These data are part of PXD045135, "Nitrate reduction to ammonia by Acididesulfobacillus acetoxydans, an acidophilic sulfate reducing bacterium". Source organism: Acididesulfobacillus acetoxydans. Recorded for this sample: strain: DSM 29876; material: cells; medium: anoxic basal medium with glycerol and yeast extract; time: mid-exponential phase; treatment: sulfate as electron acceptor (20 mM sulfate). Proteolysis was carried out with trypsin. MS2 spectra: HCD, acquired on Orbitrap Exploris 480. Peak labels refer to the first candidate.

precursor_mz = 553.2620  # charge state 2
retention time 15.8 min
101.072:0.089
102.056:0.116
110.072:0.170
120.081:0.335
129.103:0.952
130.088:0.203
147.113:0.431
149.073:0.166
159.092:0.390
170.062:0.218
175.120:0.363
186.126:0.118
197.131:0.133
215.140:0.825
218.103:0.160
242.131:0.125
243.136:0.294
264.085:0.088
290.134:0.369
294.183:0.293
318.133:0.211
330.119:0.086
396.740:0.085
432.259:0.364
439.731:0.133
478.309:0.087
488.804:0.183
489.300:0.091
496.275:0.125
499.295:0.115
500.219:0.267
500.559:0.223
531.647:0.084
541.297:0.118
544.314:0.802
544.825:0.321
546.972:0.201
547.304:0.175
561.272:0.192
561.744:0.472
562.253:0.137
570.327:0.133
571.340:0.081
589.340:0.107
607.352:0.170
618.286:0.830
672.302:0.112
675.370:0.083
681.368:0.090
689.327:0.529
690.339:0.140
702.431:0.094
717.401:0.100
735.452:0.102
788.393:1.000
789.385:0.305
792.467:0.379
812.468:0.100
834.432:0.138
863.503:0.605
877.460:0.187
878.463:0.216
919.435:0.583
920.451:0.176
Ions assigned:
- y1 +R, 175.120
- y4 +EQE, 561.272
- y5 +Q, 689.327
- y6 +V, 788.393
- y7 +M, 919.435
- b2 +WM, 318.133
- y5-NH3, 672.302
- a2, 290.134
- immonium Q, 101.072
- immonium E, 102.056
- immonium W, 159.092
Peptide call: WMVQEQER - 0.99
PTMs: none | Formula: C47H72N14O15S | Monoisotopic mass: 1104.5022 Da | Explained intensity: 24% | Bond coverage: 5 of 7 | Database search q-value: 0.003 | Termini: one end was not made by the enzyme | Order not shown by the fragments: E5-E7